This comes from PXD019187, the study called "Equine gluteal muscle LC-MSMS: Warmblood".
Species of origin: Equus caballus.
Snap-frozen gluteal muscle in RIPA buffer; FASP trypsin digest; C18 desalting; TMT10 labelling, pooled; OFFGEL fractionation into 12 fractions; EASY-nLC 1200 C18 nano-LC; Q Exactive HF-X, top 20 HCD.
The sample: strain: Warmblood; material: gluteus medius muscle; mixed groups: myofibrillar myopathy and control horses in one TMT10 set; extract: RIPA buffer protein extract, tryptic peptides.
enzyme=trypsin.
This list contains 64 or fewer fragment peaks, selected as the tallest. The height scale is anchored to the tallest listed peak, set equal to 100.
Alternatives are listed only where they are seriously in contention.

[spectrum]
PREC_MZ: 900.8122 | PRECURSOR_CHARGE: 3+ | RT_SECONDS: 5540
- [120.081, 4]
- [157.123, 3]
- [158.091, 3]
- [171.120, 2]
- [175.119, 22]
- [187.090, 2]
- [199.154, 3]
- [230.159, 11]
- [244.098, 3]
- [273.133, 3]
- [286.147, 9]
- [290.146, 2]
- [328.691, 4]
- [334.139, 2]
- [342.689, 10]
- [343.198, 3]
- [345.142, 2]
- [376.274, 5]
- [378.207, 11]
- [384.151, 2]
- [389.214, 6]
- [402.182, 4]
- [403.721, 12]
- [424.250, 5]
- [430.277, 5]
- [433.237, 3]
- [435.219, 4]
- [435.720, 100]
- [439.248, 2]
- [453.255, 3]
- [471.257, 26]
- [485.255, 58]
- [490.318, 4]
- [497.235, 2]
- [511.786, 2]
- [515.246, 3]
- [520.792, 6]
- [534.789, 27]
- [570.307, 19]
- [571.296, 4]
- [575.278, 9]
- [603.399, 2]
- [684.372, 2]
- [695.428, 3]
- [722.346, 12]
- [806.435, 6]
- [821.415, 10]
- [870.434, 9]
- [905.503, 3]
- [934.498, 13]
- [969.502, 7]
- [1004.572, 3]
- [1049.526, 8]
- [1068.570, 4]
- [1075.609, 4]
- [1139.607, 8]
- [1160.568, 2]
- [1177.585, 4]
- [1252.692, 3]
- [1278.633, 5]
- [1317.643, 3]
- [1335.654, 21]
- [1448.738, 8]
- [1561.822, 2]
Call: [TMT6plex]-GHM[Oxidation]LADVVAIIGTQDIVFGEVDR (prob. 99%)
Mods: a TMT 6/10/11-plex tag on the N-terminus and oxidation on M3
Formula: C116[13C]4H195N30[15N]O37S
Monoisotopic mass: 2699.4155 Da
Precursor mass error: -0.3 ppm
Bond coverage: 20 of 22
From protein: NADH dehydrogenase [ubiquinone] iron-sulfur protein 2, mitochondrial (NDUFS2, A0A9L0SFL8)
Position in protein: 508-530
Taxon: Equus caballus
Precursor neutral mass: 2699.415 Da
Marked peaks: 120.081 = imm(F), 158.091 = y1-NH3, 175.119 = y1, 286.147 = b3²⁺, 290.146 = y2, 334.139 = int. FGE, 342.689 = b4²⁺, 345.142 = int. TQD, 378.207 = b5²⁺, 389.214 = y3, 424.250 = b2, 435.720 = b6²⁺, 485.255 = b7²⁺, 534.789 = b8²⁺, 570.307 = b9²⁺, 575.278 = y5, 684.372 = b4, 722.346 = y6, 806.435 = b6-CH4SO, 821.415 = y7, 870.434 = b6, 905.503 = b7-CH4SO, 934.498 = y8, 969.502 = b7, 1004.572 = b8-CH4SO, 1049.526 = y9, 1068.570 = b8, 1075.609 = b9-CH4SO, 1139.607 = b9, 1160.568 = y10-NH3, 1177.585 = y10, 1252.692 = b10, 1278.633 = y11, 1317.643 = y12-H2O, 1335.654 = y12, 1448.738 = y13, 1561.822 = y14